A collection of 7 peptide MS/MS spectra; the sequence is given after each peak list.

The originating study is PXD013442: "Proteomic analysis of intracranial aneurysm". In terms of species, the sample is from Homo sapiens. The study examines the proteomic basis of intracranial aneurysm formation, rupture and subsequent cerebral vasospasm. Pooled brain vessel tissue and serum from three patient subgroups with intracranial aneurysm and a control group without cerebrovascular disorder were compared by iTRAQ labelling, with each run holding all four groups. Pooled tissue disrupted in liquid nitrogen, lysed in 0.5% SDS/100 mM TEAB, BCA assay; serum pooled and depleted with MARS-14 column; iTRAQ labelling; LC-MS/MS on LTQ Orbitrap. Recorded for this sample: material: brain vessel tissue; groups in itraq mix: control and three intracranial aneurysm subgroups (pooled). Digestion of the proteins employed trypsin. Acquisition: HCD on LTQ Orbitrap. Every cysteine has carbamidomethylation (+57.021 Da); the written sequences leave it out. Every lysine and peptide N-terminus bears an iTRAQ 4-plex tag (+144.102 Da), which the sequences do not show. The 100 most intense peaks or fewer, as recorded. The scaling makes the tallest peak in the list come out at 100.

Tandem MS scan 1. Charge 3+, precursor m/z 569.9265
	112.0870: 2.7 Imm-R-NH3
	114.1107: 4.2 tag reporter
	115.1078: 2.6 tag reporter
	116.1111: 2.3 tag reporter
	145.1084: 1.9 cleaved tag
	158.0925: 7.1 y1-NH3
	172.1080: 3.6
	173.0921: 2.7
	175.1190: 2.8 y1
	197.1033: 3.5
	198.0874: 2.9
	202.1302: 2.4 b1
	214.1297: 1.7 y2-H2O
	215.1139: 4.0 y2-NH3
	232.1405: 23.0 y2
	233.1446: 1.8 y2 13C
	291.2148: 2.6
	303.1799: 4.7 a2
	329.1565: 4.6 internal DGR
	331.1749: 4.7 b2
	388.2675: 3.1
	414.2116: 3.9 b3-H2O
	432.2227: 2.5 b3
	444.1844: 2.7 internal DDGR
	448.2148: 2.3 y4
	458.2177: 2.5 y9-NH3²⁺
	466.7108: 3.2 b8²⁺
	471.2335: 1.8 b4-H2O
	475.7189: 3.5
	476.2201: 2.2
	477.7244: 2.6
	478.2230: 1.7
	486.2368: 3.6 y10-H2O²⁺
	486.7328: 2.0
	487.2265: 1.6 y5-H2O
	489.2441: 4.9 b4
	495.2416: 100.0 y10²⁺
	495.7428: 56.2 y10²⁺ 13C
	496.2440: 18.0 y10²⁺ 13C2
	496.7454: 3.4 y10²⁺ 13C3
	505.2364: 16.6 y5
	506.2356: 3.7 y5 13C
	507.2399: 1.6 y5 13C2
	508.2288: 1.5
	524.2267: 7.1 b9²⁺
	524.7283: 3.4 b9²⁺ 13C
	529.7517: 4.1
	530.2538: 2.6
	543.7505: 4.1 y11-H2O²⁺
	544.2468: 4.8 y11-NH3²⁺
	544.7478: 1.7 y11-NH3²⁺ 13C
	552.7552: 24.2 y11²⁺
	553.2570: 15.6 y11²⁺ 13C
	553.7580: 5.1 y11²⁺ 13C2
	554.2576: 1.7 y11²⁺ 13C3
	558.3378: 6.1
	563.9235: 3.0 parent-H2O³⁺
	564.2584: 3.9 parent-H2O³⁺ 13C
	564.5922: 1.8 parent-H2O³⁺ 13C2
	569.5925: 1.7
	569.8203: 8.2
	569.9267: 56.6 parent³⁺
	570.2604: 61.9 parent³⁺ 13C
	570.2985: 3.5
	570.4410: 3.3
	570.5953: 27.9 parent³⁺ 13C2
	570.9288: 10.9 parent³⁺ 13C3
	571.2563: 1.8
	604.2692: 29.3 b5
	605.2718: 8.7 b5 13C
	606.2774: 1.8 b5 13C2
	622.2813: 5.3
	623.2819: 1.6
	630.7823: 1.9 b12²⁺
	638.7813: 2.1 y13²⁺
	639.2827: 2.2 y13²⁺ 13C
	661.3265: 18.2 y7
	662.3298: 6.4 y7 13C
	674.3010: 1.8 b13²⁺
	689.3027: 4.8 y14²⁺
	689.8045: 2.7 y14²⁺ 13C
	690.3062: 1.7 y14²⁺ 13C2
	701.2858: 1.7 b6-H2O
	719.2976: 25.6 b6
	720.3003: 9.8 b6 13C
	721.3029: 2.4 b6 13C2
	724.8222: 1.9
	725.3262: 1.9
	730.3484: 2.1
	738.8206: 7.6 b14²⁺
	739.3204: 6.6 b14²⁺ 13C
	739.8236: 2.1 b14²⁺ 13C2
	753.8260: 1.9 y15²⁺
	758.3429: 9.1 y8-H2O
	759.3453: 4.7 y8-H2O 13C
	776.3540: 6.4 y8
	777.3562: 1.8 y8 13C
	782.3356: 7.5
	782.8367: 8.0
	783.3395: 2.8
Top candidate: GETGDDGRDGVGSEGR (99%)
Elemental formula: C62[13C]3H106N23[15N]O30
Calculated monoisotopic mass: 1706.7578 Da
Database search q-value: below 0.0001

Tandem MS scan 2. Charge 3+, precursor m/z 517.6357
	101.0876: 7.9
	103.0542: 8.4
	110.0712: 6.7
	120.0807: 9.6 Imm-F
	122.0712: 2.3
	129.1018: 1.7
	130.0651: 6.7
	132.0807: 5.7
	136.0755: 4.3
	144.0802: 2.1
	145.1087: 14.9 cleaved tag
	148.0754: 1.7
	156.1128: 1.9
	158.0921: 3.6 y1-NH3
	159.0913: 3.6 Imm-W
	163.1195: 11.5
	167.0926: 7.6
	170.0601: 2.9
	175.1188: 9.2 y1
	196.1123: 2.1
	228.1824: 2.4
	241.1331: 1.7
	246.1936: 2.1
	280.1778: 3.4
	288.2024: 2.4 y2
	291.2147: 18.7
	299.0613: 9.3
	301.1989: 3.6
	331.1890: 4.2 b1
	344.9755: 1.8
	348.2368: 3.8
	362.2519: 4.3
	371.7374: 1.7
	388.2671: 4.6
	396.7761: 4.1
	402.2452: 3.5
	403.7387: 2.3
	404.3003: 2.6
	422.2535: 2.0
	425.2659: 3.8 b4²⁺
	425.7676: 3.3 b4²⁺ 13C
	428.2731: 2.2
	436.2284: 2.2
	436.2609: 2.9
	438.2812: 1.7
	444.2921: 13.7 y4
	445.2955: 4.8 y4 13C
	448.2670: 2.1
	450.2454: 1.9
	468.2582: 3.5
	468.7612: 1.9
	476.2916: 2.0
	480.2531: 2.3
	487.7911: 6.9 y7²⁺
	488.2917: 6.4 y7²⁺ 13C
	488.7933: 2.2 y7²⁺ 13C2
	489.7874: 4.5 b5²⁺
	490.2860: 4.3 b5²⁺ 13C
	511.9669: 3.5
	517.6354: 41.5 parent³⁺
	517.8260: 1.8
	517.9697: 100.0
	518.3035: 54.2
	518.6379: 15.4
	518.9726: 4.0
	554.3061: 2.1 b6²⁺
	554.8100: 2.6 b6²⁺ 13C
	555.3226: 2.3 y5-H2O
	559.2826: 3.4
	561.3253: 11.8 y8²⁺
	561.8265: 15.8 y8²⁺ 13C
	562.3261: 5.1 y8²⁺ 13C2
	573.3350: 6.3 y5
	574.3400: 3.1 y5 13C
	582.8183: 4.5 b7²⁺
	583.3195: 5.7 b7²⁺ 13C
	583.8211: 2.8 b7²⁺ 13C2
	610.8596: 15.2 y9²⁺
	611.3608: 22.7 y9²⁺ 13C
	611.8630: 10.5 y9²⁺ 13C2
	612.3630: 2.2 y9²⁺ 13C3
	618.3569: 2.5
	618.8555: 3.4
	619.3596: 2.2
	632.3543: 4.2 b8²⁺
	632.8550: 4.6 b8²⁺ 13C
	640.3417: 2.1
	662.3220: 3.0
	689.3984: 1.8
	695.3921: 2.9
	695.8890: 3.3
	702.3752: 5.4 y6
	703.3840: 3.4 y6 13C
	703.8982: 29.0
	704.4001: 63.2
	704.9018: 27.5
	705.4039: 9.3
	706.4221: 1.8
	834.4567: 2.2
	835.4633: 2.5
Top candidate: WVFKEEGVLR (99%)
Elemental formula: C68[13C]6H115N17[15N]2O17
Calculated monoisotopic mass: 1549.8860 Da
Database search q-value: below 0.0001

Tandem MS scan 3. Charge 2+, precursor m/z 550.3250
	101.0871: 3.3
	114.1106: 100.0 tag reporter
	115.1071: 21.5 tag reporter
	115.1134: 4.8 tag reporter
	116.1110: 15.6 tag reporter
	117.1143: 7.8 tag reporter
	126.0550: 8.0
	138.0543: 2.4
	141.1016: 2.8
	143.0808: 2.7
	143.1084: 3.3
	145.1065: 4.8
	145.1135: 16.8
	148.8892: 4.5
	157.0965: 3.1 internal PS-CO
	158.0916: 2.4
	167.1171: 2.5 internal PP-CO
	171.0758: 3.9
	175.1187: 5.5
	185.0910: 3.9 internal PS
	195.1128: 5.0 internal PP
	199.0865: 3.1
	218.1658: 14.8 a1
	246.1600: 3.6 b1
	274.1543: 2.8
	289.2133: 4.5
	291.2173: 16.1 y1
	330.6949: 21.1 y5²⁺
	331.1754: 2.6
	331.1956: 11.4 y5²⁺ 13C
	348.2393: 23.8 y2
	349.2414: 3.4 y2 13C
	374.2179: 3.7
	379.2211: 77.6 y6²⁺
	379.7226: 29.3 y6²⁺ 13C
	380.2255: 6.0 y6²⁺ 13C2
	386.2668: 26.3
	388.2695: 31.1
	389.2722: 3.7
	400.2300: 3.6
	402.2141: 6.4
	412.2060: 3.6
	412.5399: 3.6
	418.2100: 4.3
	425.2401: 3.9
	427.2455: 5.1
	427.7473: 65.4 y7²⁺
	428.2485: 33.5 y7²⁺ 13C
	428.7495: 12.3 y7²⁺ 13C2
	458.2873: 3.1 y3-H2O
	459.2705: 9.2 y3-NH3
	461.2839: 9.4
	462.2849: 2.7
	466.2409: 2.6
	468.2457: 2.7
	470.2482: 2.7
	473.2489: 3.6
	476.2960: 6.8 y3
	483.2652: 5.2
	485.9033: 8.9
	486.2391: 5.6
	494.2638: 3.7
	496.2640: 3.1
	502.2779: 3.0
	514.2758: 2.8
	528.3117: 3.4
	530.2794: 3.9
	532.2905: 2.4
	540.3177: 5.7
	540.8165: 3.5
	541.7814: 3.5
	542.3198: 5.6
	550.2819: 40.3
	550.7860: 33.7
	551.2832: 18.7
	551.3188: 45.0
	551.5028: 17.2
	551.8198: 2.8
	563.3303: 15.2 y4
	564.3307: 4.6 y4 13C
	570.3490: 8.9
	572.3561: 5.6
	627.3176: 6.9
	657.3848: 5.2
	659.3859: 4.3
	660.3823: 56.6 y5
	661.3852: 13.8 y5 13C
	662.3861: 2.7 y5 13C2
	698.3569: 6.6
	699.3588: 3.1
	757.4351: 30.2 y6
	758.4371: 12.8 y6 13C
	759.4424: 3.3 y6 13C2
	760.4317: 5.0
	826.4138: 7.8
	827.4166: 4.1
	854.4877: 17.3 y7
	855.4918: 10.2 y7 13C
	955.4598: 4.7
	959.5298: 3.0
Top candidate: TPPPSQGK (90%)
Elemental formula: C43[13C]6H82N12[15N]2O14
Calculated monoisotopic mass: 1098.6277 Da
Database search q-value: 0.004

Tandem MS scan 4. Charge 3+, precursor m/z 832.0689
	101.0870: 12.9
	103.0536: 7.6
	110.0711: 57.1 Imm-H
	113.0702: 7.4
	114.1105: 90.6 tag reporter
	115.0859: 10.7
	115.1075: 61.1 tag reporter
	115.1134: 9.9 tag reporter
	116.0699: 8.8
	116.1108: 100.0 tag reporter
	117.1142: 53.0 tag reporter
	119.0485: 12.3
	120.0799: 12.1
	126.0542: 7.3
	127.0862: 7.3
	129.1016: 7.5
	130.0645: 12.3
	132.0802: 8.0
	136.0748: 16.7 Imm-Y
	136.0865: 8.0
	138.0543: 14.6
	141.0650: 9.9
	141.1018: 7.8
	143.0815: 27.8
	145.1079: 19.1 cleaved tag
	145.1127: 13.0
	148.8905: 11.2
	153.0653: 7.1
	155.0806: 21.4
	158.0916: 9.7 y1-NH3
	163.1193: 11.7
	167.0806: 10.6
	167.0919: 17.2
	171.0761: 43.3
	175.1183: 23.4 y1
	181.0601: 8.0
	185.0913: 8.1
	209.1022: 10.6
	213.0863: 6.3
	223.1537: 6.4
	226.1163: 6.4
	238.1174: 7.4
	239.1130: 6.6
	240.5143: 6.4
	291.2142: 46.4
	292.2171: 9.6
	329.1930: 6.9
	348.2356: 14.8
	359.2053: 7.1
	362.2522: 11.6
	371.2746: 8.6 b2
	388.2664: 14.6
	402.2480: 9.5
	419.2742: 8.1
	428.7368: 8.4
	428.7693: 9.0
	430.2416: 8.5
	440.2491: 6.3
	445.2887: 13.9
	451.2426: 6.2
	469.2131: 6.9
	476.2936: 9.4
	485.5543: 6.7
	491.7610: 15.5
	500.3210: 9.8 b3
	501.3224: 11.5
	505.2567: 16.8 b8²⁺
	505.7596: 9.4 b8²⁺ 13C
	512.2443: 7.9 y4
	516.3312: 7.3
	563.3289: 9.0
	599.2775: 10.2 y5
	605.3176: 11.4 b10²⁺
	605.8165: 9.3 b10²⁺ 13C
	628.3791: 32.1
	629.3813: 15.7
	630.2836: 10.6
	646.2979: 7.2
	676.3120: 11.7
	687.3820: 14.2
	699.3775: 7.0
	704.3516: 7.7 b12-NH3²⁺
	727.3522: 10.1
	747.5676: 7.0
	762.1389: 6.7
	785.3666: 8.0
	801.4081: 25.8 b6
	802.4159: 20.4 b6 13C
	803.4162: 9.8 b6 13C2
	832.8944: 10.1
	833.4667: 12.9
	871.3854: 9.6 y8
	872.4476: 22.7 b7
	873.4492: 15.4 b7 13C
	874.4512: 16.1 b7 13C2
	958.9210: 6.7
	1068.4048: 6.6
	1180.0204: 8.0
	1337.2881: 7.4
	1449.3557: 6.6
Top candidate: LLEGEDAHLSSQQASGQSYSSR (99%)
Elemental formula: C100[13C]3H164N31[15N]O40
Calculated monoisotopic mass: 2493.1854 Da
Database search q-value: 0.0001

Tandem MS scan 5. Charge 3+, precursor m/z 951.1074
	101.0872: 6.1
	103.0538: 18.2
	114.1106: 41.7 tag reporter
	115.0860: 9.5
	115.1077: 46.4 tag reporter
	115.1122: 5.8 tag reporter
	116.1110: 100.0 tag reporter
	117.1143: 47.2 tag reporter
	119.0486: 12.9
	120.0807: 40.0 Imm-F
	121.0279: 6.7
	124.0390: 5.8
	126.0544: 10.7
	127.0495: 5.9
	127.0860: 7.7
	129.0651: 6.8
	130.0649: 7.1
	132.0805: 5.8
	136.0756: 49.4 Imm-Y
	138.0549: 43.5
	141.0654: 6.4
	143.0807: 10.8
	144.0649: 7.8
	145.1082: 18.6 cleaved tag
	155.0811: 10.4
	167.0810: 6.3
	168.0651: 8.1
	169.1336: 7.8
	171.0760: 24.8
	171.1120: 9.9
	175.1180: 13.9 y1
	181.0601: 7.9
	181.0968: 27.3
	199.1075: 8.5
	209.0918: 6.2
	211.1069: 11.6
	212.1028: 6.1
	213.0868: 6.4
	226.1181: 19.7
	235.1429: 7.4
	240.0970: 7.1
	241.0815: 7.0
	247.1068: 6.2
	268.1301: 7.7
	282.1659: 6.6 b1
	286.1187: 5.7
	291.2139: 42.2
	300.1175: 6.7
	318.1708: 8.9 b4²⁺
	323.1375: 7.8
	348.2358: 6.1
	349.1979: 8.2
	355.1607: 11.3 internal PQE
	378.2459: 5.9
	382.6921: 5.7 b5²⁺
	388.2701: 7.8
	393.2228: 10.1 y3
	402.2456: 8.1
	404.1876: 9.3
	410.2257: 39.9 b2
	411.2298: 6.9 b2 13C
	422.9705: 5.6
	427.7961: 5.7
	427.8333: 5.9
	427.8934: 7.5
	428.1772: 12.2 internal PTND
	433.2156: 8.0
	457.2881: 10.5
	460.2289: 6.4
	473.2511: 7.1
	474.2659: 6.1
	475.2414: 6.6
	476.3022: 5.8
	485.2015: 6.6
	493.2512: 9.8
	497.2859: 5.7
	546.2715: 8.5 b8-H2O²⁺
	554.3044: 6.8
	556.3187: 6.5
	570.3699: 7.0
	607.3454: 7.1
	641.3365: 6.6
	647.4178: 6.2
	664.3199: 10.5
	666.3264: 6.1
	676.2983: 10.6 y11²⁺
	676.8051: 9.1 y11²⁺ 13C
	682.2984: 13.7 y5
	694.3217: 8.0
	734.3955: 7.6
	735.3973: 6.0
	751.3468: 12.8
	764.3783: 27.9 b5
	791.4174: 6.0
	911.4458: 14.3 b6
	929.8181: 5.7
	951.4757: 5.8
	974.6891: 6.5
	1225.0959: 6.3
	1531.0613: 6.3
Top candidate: HQPQEFPTYVEPTNDEICEAFR (90%)
Elemental formula: C123[13C]3H183N32[15N]O41S
Calculated monoisotopic mass: 2850.3041 Da
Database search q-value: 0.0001

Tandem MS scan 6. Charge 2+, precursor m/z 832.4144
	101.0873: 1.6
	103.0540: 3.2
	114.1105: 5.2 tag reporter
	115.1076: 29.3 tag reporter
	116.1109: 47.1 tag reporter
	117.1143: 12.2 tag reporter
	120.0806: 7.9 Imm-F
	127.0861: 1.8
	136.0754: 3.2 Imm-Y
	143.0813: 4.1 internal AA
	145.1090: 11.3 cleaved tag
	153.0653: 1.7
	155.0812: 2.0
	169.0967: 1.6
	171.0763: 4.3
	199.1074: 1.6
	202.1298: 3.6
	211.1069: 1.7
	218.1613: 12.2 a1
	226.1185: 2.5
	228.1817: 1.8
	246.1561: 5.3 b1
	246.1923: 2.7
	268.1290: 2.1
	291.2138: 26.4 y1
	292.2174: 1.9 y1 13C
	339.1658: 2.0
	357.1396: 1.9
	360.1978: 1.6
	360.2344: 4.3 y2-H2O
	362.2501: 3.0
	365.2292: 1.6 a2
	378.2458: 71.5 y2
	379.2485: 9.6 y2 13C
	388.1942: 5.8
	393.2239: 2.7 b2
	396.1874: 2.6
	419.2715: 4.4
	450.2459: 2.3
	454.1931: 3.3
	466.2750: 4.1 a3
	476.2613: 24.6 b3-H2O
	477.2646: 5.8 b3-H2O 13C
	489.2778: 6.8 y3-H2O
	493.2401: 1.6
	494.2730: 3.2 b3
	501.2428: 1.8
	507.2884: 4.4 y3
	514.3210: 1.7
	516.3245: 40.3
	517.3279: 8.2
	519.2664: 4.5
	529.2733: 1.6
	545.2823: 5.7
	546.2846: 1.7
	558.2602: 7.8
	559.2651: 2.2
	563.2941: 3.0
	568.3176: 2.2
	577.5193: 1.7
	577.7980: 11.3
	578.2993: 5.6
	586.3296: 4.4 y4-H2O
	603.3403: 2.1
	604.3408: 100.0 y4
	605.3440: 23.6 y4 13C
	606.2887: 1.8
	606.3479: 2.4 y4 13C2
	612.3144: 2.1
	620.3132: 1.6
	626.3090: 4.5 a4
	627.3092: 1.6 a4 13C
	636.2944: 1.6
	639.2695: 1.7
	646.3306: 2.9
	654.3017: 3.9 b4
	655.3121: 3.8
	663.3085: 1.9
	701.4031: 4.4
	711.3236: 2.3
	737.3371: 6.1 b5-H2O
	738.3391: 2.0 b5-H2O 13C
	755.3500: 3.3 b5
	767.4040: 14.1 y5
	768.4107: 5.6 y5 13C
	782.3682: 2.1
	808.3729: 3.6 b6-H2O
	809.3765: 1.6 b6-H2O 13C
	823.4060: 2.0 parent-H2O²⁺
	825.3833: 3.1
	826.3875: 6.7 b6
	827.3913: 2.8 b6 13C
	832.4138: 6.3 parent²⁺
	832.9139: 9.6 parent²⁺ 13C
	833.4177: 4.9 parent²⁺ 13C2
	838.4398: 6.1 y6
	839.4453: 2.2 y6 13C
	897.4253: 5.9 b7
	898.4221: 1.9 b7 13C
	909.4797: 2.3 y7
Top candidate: TFTCTAAYPESK (99%)
Elemental formula: C68[13C]6H114N16[15N]2O23S
Calculated monoisotopic mass: 1662.8167 Da
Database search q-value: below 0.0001

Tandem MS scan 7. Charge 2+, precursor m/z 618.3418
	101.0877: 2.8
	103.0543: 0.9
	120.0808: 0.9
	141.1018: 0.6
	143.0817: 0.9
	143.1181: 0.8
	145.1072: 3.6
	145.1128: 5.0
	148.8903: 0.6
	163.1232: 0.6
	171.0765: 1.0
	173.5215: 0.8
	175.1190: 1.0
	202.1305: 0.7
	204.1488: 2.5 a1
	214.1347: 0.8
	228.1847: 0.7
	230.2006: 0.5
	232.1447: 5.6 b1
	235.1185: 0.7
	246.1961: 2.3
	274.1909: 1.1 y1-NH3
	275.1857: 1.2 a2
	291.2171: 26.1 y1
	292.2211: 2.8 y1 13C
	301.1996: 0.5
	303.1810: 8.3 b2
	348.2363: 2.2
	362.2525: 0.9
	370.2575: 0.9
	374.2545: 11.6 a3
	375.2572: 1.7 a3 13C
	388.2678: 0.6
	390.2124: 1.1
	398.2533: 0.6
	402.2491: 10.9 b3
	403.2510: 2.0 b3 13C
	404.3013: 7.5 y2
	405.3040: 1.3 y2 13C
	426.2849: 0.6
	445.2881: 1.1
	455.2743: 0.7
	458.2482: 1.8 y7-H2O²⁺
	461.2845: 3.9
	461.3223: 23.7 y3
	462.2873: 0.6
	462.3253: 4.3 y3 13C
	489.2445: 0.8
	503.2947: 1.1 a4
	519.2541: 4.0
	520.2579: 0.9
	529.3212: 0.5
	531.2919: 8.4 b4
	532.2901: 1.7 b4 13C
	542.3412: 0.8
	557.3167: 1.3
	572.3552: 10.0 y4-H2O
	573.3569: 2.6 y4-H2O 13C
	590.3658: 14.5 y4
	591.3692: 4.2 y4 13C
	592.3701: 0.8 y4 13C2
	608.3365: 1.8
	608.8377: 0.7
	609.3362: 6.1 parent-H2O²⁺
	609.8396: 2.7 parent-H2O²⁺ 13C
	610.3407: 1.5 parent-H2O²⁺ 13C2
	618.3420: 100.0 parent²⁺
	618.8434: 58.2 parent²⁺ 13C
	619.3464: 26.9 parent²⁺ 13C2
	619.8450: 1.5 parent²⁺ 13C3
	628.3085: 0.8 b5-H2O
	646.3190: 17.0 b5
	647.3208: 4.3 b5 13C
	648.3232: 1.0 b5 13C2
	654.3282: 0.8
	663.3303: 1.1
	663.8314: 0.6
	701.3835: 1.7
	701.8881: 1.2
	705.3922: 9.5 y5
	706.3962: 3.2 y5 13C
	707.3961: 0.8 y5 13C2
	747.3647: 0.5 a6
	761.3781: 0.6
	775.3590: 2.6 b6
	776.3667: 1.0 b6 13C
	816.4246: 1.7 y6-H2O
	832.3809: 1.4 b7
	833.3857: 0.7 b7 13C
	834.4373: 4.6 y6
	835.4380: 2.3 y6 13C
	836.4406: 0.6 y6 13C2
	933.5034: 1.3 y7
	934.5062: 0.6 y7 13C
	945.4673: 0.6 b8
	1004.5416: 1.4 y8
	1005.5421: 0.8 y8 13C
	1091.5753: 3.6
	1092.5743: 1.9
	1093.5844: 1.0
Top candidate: SAVEDEGLK (99%)
Elemental formula: C47[13C]6H90N12[15N]2O19
Calculated monoisotopic mass: 1234.6649 Da
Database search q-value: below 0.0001